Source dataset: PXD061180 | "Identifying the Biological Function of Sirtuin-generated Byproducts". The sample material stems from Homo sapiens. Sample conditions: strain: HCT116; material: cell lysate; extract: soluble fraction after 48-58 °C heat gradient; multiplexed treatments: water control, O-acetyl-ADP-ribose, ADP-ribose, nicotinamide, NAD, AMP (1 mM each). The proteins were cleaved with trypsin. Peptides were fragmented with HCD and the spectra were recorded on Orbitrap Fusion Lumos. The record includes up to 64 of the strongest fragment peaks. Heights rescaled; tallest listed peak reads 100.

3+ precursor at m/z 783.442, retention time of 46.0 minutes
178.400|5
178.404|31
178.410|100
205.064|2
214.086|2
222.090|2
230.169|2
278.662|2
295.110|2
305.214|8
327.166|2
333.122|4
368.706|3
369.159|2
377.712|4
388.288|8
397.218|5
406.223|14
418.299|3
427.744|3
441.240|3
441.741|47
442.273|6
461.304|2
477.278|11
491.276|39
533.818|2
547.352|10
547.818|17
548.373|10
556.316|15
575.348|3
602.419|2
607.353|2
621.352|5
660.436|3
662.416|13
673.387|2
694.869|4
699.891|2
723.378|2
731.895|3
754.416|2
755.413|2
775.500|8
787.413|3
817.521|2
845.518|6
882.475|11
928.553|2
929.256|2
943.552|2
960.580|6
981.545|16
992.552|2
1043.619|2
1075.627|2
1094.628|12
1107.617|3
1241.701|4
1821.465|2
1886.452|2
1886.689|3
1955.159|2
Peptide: [+304.2071]-HNPTGAVLFM[+15.9949]GQINK[+304.2071]P (prob. 0.99)
Modified residues: a TMTpro tag on the N-terminus, oxidation on M10 and a TMTpro tag on K15; Backbone bonds with an ion: 13 of 15; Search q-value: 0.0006; Source protein: Glia-derived nexin (SERPINE2, P07093); Position in protein: 383-398; Organism: Homo sapiens; Neutral mass: 2347.304 Da; Residues the ladder does not order: P3-T4, K15-P16
Ions assigned: y2 548.37; y3 662.42; y4 775.50; y6 960.58; y7 1107.62; b1 442.27; b2 556.32; b2++ 278.66; b4 754.42; b4++ 377.71; b5++ 406.22; b6 882.48; b6++ 441.74; b7 981.55; b7++ 491.28; b8 1094.63; b8++ 547.82; b9 1241.70; b9++ 621.35; b10++ 694.87; b11++ 723.38; b12++ 787.41; y6-NH3 943.55; y7-CH4SO 1043.62; b4-H2O++ 368.71; b5-H2O++ 397.22; internal M[+15.9949]G 205.06; internal FM[+15.9949] 295.11; internal PTGA 327.17; internal M[+15.9949]GQ 333.12; internal NK[+304.2071] 547.35; internal INK[+304.2071] 660.44; tag ion 305.21